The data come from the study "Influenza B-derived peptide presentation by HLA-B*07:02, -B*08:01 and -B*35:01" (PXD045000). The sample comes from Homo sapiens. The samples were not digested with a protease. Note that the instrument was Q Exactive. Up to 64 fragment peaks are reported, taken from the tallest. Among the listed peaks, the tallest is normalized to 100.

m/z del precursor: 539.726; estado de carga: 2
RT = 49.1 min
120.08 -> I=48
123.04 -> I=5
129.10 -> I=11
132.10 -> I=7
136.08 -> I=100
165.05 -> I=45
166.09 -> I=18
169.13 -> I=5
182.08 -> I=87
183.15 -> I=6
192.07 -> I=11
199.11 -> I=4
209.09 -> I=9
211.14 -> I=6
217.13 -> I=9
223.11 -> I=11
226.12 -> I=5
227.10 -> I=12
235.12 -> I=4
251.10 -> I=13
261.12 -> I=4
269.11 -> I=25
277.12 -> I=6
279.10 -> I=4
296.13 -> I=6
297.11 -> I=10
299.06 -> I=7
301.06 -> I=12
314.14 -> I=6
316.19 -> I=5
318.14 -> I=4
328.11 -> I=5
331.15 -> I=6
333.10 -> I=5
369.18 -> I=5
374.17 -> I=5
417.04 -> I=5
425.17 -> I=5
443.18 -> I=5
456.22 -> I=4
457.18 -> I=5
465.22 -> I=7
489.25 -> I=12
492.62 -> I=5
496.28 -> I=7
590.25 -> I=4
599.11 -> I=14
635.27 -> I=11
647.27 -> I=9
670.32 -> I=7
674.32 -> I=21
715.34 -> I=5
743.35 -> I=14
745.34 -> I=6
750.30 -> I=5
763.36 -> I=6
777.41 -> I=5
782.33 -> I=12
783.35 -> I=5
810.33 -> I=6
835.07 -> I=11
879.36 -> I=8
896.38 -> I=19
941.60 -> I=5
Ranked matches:
1. FPESEGYSY (confidence 99%)
Mods: none
Share of listed intensity explained: 41%
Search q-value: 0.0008
Organism: Homo sapiens
Ion assignments:
120.08 -> I=48 ?
123.04 -> I=5 ?
129.10 -> I=11 ?
132.10 -> I=7 ?
136.08 -> I=100 immonium Y
165.05 -> I=45 ?
166.09 -> I=18 ?
169.13 -> I=5 ?
182.08 -> I=87 y1
183.15 -> I=6 ?
192.07 -> I=11 ?
199.11 -> I=4 internal-PE-28
209.09 -> I=9 internal-PE-18
211.14 -> I=6 ?
217.13 -> I=9 a2
223.11 -> I=11 ?
226.12 -> I=5 ?
227.10 -> I=12 internal-PE
235.12 -> I=4 ?
251.10 -> I=13 y2-18
261.12 -> I=4 ?
269.11 -> I=25 y2
277.12 -> I=6 ?
279.10 -> I=4 ?
296.13 -> I=6 internal-PES-18
297.11 -> I=10 ?
299.06 -> I=7 ?
301.06 -> I=12 ?
314.14 -> I=6 internal-PES
316.19 -> I=5 ?
318.14 -> I=4 ?
328.11 -> I=5 ?
331.15 -> I=6 ?
333.10 -> I=5 ?
369.18 -> I=5 ?
374.17 -> I=5 b3
417.04 -> I=5 ?
425.17 -> I=5 ?
443.18 -> I=5 ?
456.22 -> I=4 ?
457.18 -> I=5 ?
465.22 -> I=7 ?
489.25 -> I=12 ?
492.62 -> I=5 ?
496.28 -> I=7 ?
590.25 -> I=4 b5
599.11 -> I=14 ?
635.27 -> I=11 ?
647.27 -> I=9 b6
670.32 -> I=7 ?
674.32 -> I=21 ?
715.34 -> I=5 ?
743.35 -> I=14 ?
745.34 -> I=6 ?
750.30 -> I=5 ?
763.36 -> I=6 ?
777.41 -> I=5 ?
782.33 -> I=12 a7
783.35 -> I=5 ?
810.33 -> I=6 b7
835.07 -> I=11 ?
879.36 -> I=8 b8-18
896.38 -> I=19 ?
941.60 -> I=5 ?